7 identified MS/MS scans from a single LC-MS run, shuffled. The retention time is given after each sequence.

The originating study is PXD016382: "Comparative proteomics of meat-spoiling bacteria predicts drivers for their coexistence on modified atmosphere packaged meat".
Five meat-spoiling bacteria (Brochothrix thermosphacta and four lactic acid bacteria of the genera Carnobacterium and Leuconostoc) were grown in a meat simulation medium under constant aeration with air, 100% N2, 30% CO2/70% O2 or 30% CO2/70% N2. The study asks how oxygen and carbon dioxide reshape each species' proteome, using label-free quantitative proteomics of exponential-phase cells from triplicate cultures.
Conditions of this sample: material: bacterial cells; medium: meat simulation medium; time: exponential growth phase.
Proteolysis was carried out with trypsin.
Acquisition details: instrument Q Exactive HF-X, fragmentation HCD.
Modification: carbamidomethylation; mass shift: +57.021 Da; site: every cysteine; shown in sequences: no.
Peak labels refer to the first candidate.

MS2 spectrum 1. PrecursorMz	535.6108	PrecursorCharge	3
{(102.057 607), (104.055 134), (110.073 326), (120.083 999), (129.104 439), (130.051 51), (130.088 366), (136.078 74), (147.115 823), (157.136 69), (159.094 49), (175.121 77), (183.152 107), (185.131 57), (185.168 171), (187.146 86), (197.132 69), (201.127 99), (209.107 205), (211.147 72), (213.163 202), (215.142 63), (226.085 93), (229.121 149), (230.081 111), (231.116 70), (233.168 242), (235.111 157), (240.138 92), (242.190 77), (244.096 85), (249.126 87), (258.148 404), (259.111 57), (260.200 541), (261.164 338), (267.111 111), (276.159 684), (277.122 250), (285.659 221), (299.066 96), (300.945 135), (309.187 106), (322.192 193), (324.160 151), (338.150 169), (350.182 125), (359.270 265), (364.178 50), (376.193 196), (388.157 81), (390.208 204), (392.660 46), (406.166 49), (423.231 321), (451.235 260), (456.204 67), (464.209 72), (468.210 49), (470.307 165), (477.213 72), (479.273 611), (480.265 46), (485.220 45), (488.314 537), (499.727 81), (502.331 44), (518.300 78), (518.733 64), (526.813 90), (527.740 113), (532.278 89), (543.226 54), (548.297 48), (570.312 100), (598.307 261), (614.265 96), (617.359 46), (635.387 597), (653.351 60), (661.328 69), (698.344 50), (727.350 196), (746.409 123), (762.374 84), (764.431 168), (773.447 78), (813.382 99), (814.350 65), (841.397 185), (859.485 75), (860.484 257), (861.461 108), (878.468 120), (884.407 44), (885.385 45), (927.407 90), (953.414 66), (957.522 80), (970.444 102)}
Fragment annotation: 147.115: y1+, 260.200: y2+, 359.270: y3+, 488.314: y4+, 635.387: y5+, 764.431: y6+, 878.468: y7+, 185.131: b2+, 322.192: b3+, 451.235: b4+, 598.307: b5+, 727.350: b6+, 364.178: b6++, 841.397: b7+, 970.444: b8+, 129.104: y1-H2O+, 130.088: y1-NH3+, 242.190: y2-H2O+, 470.307: y4-H2O+, 309.187: y5-H2O++, 953.414: b8-NH3+, 477.213: b8-NH3++, 157.136: a2+, 570.312: a5+, 338.150: internal AHE, 376.193: internal FEV, 388.157: internal EFE-H2O, 406.166: internal EFE, 485.220: internal AHEF, 543.226: internal HEFE, 102.057: imm E, 110.073: imm H, 120.083: imm F
Assignment: IAHEFENEFEVIK 0.99
Recorded at 46.9 min

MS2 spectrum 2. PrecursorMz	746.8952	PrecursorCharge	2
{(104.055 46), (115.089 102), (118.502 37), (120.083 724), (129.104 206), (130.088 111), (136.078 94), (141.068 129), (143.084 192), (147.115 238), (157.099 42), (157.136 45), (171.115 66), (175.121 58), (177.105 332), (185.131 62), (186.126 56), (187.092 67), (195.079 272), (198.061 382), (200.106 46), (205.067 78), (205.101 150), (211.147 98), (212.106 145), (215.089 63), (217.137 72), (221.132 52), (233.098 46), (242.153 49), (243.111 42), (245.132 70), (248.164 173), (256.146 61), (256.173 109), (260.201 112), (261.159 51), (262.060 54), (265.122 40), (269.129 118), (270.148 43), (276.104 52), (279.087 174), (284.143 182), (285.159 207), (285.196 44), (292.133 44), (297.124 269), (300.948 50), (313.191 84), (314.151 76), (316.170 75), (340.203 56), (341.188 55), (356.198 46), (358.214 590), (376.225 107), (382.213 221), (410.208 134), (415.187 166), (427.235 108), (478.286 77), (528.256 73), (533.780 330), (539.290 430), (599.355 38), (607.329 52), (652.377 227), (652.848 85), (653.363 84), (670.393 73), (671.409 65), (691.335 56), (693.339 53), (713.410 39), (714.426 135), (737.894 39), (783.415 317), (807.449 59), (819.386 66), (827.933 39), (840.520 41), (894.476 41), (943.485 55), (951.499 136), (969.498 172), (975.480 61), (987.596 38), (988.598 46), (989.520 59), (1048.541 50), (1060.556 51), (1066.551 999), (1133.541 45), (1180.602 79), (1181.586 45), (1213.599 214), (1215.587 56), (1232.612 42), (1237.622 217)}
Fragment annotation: 147.115: y1+, 248.164: y2+, 376.225: y3+, 539.290: y4+, 652.377: y5+, 783.415: y6+, 969.498: y7+, 1066.551: y8+, 533.780: y8++, 1180.602: y9+, 1237.622: y10+, 143.084: b2+, 256.173: b3+, 313.191: b4+, 427.235: b5+, 129.104: y1-H2O+, 130.088: y1-NH3+, 358.214: y3-H2O+, 1048.541: y8-H2O+, 410.208: b5-NH3+, 693.339: b7-NH3+, 115.089: a2+, 285.196: a4+, 737.894: p-H2O++, 242.153: internal ALG, 269.129: internal GNP, 285.159: internal LGN, 356.198: internal ALGN, 382.213: internal LGNP, 415.187: internal PWM, 691.335: internal PWMIY, 104.055: imm M, 136.078: imm Y
Assignment: AALGNPWMIYQTK 0.99
Looks chimeric with: M[Oxidation]MFDGSSIEGFVR, charge 2, m/z 746.34; its peaks: 175.121: y1+, 279.087: b2+, 478.286: y4+, 607.329: y5+, 807.449: y7+, 894.476: y8+, 951.499: y9+, 1213.599: y11+
Recorded at 53.5 min

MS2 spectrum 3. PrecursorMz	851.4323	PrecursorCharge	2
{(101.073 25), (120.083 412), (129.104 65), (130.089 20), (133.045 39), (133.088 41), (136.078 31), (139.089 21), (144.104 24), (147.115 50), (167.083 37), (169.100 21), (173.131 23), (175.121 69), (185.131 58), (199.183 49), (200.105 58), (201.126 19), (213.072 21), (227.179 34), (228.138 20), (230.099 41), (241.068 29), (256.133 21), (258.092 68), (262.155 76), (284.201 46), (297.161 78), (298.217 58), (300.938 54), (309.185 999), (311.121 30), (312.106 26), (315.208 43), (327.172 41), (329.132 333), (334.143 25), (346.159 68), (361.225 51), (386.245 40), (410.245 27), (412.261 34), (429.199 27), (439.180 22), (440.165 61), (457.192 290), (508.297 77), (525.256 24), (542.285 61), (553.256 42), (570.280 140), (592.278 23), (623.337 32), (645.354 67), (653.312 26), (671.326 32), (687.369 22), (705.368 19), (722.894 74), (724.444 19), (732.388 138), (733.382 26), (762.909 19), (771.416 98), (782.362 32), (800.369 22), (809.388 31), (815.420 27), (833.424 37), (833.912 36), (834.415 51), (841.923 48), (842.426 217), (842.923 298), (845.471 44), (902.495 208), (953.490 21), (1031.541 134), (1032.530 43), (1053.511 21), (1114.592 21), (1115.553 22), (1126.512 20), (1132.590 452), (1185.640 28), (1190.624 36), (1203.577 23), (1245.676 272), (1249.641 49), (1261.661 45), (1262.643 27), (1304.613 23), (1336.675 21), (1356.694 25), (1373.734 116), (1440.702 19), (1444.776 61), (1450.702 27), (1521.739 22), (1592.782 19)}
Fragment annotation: 175.121: y1+, 262.155: y2+, 361.225: y3+, 508.297: y4+, 645.354: y5+, 732.388: y6+, 845.471: y7+, 902.495: y8+, 1031.541: y9+, 1132.590: y10+, 1245.676: y11+, 623.337: y11++, 1373.734: y12+, 687.369: y12++, 1444.776: y13+, 722.894: y13++, 771.416: y14++, 258.092: b2+, 329.132: b3+, 457.192: b4+, 570.280: b5+, 671.326: b6+, 800.369: b7+, 1440.702: b13+, 1115.553: y10-NH3+, 1356.694: y12-NH3+, 762.909: y14-NH3++, 311.121: b3-H2O+, 439.180: b4-H2O+, 440.165: b4-NH3+, 553.256: b5-NH3+, 653.312: b6-H2O+, 782.362: b7-H2O+, 133.045: a1+, 230.099: a2+, 429.199: a4+, 542.285: a5+, 842.426: p-H2O++, 842.923: p-NH3++, 169.100: internal PA, 173.131: internal LS-CO, 200.105: internal AQ, 201.126: internal LS, 297.161: internal PAQ, 410.245: internal PAQI, 101.073: imm Q, 120.083: imm F
Assignment: CPAQITEGLSHFVSR 0.99
Recorded at 48.7 min

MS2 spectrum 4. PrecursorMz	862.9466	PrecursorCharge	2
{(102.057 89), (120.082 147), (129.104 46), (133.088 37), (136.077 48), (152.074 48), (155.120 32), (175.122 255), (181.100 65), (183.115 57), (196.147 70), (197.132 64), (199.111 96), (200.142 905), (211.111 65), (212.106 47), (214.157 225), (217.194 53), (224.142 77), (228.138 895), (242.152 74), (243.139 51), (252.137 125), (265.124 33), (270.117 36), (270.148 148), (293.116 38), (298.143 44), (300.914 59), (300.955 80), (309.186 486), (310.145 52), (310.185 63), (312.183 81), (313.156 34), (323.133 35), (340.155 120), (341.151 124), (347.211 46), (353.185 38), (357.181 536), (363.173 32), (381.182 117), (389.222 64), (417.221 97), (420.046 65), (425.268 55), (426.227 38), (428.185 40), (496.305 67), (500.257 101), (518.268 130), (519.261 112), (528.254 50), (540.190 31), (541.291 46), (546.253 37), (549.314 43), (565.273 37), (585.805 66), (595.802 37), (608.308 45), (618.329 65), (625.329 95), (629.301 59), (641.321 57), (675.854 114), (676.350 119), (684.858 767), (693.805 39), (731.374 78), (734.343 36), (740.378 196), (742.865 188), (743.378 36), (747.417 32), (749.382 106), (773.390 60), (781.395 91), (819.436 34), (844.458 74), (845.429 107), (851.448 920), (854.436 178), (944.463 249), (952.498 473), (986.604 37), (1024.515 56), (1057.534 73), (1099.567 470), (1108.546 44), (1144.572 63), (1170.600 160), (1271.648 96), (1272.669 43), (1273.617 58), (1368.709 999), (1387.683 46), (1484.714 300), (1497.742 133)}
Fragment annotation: 175.122: y1+, 312.183: y2+, 425.268: y3+, 496.305: y4+, 851.448: y7+, 426.227: y7++, 952.498: y8+, 1099.567: y9+, 1170.600: y10+, 585.805: y10++, 1271.648: y11+, 1368.709: y12+, 684.858: y12++, 1497.742: y13+, 749.382: y13++, 228.138: b2+, 357.181: b3+, 773.390: b7+, 417.221: y7-H2O++, 675.854: y12-H2O++, 676.350: y12-NH3++, 740.378: y13-H2O++, 211.111: b2-NH3+, 340.155: b3-NH3+, 608.308: b6-H2O+, 200.142: a2+, 854.436: p-NH3++, 181.100: internal PT-H2O, 199.111: internal PT, 243.139: internal IE, 252.137: internal PTA-H2O, 270.148: internal PTA, 518.268: internal PTAFT, 102.057: imm E, 120.082: imm F
Assignment: NIEPTAFTPEEALHR 0.99
Looks chimeric with: QLPNESIYYVGDTAR, charge 2, m/z 863.44; its peaks: 242.152: b2+, 347.211: y3+, 519.261: y5+, 618.329: y6+, 781.395: y7+, 944.463: y8+, 1108.546: b9+, 1144.572: y10+, 1273.617: y11+, 1484.714: y13+
Recorded at 45.8 min

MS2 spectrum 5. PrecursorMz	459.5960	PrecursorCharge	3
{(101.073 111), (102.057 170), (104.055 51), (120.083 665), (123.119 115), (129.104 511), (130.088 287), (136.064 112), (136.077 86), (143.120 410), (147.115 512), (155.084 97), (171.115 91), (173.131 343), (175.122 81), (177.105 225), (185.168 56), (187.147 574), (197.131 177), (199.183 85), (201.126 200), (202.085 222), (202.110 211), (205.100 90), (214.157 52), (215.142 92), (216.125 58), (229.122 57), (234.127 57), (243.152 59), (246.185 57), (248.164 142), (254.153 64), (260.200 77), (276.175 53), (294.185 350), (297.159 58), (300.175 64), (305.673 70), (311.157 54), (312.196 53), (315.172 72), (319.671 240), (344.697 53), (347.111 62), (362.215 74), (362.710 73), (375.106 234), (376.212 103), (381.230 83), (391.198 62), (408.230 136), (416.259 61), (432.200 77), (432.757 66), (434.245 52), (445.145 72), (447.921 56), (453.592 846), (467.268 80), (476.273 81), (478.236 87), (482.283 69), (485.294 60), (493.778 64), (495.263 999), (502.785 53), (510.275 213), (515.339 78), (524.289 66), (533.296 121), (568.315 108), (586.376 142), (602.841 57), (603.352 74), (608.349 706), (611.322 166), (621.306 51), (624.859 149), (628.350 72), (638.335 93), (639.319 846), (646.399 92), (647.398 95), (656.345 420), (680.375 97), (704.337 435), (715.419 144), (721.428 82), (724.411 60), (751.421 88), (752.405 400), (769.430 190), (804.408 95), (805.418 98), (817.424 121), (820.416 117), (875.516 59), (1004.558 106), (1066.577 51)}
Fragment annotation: 147.115: y1+, 294.185: y2+, 408.230: y3+, 495.263: y4+, 608.349: y5+, 721.428: y6+, 568.315: y9++, 624.859: y10++, 656.345: b5+, 769.430: b6+, 129.104: y1-H2O+, 130.088: y1-NH3+, 276.175: y2-H2O+, 391.198: y3-NH3+, 478.236: y4-NH3+, 381.230: b3-NH3+, 510.275: b4-NH3+, 638.335: b5-H2O+, 639.319: b5-NH3+, 319.671: b5-H2O++, 751.421: b6-H2O+, 752.405: b6-NH3+, 376.212: b6-H2O++, 432.757: b7-H2O++, 476.273: b8-H2O++, 533.296: b9-H2O++, 101.073: a1+, 214.157: a2+, 628.350: a5+, 453.592: p-H2O+++, 173.131: internal IS-CO, 201.126: internal IS, 202.085: internal SN, 297.159: internal ISN-H2O, 315.172: internal ISN, 102.057: imm E, 120.083: imm F
Assignment: QLREEIISNFK 0.99
Recorded at 42.6 min

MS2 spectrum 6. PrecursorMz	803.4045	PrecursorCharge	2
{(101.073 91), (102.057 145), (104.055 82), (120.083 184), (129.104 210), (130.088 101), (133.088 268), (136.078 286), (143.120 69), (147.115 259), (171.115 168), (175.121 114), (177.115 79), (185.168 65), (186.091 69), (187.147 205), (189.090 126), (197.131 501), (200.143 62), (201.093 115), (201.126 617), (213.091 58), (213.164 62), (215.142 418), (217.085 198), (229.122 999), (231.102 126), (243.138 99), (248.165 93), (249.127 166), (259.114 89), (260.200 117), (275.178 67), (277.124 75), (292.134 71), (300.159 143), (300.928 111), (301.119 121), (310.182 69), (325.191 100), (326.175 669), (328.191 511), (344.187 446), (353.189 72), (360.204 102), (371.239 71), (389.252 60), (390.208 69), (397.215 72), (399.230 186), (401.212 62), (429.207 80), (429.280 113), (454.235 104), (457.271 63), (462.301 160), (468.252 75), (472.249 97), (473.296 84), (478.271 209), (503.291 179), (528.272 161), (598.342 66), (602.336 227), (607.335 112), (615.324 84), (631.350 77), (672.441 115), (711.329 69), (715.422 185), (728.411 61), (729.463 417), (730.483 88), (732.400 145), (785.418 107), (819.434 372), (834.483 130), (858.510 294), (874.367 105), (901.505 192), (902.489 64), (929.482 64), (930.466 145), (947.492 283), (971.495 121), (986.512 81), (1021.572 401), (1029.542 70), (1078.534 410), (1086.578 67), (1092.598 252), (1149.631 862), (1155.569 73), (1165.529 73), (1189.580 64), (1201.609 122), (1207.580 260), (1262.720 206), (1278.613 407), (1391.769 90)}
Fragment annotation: 147.115: y1+, 260.200: y2+, 503.291: y4+, 631.350: y5+, 732.400: y6+, 819.434: y7+, 947.492: y8+, 1078.534: y9+, 1207.580: y10+, 1278.613: y11+, 229.122: b2+, 328.191: b3+, 399.230: b4+, 528.272: b5+, 129.104: y1-H2O+, 130.088: y1-NH3+, 401.212: y7-H2O++, 929.482: y8-H2O+, 930.466: y8-NH3+, 310.182: b3-H2O+, 201.126: a2+, 300.159: internal VAE, 101.073: imm Q, 102.057: imm E, 104.055: imm M
Assignment: DLVAEMQSTQNELK 0.99
Looks chimeric with: ITEIGAYEGPITLTK, charge 2, m/z 803.45; its peaks: 215.142: b2+, 248.165: y2+, 344.187: b3+, 457.271: b4+, 462.301: y4+, 672.441: y6+, 729.463: y7+, 858.510: y8+, 1021.572: y9+, 1149.631: y11+, 1262.720: y12+, 1391.769: y13+
Recorded at 51.2 min

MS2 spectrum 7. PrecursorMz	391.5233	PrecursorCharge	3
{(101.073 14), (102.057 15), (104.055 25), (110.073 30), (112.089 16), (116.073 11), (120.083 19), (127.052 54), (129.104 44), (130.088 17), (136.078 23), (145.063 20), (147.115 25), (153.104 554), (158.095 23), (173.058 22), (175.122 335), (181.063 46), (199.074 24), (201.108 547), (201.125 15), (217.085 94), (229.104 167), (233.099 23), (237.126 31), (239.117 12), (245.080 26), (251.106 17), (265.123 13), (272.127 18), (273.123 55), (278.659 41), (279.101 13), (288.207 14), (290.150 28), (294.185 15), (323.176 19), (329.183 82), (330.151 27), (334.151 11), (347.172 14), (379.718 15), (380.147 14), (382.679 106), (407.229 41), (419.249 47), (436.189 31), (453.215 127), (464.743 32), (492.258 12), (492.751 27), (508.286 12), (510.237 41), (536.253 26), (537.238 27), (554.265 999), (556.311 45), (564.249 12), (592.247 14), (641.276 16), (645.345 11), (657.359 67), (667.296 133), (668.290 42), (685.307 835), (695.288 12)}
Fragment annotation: 175.122: y1+, 288.207: y2+, 419.249: y3+, 556.311: y4+, 278.659: y4++, 657.359: y5+, 329.183: y5++, 407.229: y7++, 464.743: y8++, 245.080: b2+, 158.095: y1-NH3+, 217.085: a2+, 102.057: imm E, 104.055: imm M, 110.073: imm H, 112.089: imm R-NH3
Assignment: DEDGVTHMLR 0.99
Recorded at 37.1 min